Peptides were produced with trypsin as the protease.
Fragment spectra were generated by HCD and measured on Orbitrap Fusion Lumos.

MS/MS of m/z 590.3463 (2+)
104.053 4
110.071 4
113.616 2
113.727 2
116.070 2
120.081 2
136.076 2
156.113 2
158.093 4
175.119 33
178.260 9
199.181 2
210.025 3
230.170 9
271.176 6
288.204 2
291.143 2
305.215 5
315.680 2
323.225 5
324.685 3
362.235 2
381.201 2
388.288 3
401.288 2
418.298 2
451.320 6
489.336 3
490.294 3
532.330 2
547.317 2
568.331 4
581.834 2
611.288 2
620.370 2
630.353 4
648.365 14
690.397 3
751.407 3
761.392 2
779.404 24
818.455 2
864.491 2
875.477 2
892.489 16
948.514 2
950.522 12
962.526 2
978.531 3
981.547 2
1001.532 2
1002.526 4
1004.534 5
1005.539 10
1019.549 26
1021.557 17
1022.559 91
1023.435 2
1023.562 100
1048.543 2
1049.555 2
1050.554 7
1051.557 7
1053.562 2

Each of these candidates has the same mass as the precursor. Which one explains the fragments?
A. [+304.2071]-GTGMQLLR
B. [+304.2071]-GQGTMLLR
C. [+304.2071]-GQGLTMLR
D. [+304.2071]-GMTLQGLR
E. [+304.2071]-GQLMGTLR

Answer: B
The number of matched b and y ions is 7 for A, 12 for B, 8 for C, 5 for D and 7 for E.

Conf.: confident
Fragment ions:
  175.119 y1
  288.204 y2
  401.288 y3
  532.330 y4
  690.397 y6
  818.455 y7
  362.235 b1
  490.294 b2
  547.317 b3
  648.365 b4
  779.404 b5
  892.489 b6
  158.093 y1-NH3
  271.176 y2-NH3
  630.353 b4-H2O
  761.392 b5-H2O
  620.370 a4
  751.407 a5
  864.491 a6
  581.834 p-NH3²⁺
  104.053 immonium M
  305.215 whole tag